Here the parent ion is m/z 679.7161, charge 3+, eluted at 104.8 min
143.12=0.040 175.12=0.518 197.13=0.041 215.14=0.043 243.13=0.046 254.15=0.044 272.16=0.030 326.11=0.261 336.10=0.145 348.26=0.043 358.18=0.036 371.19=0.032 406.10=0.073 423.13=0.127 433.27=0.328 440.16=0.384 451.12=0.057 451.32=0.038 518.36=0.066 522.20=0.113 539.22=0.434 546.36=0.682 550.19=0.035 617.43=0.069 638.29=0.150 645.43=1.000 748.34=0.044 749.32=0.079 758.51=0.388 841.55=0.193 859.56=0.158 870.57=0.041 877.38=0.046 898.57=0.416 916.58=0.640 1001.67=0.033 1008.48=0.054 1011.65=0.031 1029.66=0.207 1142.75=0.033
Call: [TMTpro]-QIVLTGILEQVVNC[Trioxidation]R (probable, 90%)
Mods: a TMTpro tag on the N-terminus and trioxidation on C14 | Chemical formula: C81[13C]7H154N22[15N]2O28S | Theoretical neutral mass: 2036.1261 Da | Cleavages seen: 13 of 14 | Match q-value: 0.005 | Protein: Vacuolar protein sorting-associated protein 35 (Vps35, A0A8I6AI89) | Position in protein: 240-254 | Species: Rattus norvegicus | Observed mass: 2036.126 Da | Order taken from the database: E9-Q10
Ion assignments: b3+ = 645.43, b2+ = 546.36, b6+ = 916.58, y1+ = 175.12, y4+ = 539.22, b6-H2O+ = 898.57, b4+ = 758.51, y3+ = 440.16, b1+ = 433.27, y2+ = 326.11, b7+ = 1029.66, b5-H2O+ = 841.55, b5+ = 859.56, y5+ = 638.29, y3-NH3+ = 423.13, y4-NH3+ = 522.20, y6-NH3+ = 749.32, a3+ = 617.43, a2+ = 518.36, y8+ = 1008.48, int. LE = 243.13, y7-H2O+ = 877.38, int. LTG-H2O = 254.15, int. LT = 215.14, int. LT-H2O = 197.13, b8+ = 1142.75, a7+ = 1001.67, int. LEQ = 371.19, b7-H2O+ = 1011.65, int. LTG = 272.16

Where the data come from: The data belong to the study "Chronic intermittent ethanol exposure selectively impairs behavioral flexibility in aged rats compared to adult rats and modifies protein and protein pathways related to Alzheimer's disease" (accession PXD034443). The sample originates from Rattus norvegicus. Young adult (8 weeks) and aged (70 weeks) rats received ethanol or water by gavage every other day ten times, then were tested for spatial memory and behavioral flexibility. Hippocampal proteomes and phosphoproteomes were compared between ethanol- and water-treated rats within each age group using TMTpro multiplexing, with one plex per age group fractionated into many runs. Sample conditions: material: hippocampus; time: aged (70 weeks old at start); tmt mix: ethanol gavage and water gavage rats; fraction: 12. Proteins were cut into peptides with trypsin. MS/MS acquired on Q Exactive HF.